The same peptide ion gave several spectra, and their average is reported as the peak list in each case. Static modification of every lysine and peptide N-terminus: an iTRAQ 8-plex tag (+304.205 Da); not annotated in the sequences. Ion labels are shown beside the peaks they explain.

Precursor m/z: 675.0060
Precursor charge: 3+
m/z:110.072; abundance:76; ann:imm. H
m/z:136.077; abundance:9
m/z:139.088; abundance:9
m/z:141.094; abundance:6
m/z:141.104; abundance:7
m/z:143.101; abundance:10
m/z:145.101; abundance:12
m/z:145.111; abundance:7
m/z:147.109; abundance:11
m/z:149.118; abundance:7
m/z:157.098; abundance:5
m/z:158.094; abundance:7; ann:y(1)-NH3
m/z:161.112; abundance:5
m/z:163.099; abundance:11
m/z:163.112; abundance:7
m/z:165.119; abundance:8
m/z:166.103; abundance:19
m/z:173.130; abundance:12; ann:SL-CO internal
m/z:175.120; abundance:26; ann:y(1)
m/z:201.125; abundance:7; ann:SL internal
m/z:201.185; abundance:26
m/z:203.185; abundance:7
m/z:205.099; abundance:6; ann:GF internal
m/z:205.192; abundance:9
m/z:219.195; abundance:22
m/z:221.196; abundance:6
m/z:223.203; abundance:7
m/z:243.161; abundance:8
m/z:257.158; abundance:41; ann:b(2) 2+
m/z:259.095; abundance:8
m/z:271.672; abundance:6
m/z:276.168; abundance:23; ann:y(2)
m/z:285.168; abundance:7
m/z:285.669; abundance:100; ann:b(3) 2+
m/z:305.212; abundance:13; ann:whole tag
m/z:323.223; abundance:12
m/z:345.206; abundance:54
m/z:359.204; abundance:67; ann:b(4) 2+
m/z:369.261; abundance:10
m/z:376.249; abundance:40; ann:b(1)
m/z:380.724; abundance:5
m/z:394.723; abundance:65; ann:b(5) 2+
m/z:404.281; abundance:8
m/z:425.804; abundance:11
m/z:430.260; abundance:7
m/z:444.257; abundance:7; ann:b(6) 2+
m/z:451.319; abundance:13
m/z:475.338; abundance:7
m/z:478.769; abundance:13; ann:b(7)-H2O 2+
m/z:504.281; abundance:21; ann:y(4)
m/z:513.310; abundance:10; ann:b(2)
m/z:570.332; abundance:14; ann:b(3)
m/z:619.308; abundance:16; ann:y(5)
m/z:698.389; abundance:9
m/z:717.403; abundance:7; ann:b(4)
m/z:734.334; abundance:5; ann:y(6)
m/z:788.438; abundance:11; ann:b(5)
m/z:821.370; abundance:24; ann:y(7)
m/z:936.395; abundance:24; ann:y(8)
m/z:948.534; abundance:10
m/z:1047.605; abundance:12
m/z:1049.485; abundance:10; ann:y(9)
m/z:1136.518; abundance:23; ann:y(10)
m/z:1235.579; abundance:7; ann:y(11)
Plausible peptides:
1. AHGFAVSLDSDDVETR - confident, 99%
Mods: only the fixed ones
Formula: C79[13C]7H135N24[15N]O31
Share of listed intensity explained: 63%
Backbone bonds with an ion: 14 of 15
Taxon: Escherichia coli

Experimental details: Sample: Escherichia coli. Fragmentation | HCD.